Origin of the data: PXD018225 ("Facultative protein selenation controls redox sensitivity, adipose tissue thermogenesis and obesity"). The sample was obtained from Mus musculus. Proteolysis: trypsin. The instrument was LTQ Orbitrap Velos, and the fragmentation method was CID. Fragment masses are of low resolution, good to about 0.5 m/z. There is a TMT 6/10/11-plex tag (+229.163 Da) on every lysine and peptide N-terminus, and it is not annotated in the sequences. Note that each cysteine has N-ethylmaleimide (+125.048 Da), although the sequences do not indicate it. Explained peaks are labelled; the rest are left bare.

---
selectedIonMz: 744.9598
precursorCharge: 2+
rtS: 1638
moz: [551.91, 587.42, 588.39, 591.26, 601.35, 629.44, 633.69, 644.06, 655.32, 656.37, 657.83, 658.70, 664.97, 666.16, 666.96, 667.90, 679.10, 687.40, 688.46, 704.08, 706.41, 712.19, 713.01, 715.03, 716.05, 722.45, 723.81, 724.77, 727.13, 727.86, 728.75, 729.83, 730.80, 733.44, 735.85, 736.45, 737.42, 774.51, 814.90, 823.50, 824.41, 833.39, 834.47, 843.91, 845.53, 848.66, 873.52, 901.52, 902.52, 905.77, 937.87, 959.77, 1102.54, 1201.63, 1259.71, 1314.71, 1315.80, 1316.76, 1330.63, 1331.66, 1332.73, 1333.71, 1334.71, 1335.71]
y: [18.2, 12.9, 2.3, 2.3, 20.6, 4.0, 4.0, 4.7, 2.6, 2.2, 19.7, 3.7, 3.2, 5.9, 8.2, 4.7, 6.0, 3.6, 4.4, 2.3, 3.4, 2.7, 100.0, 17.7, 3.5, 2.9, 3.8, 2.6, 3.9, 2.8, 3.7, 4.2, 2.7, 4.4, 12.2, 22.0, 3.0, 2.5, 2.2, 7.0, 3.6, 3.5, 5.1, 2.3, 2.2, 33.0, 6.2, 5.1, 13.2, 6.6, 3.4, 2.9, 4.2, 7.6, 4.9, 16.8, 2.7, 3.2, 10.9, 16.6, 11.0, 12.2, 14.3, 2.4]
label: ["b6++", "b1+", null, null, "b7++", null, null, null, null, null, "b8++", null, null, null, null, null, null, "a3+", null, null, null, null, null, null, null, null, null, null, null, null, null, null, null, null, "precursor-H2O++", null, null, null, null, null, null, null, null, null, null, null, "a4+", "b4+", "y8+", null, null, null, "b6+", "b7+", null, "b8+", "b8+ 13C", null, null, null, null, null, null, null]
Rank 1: KGAWSNVLR, 0.99
PTMs: only the fixed ones; Chemical formula: C62[13C]8H115N17[15N]2O16; Precursor error: +4.8 ppm; Share of listed intensity explained: 27%; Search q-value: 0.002; Cleavage: one end was not made by the enzyme; Residues the ladder does not order: G2-W4, S5-N6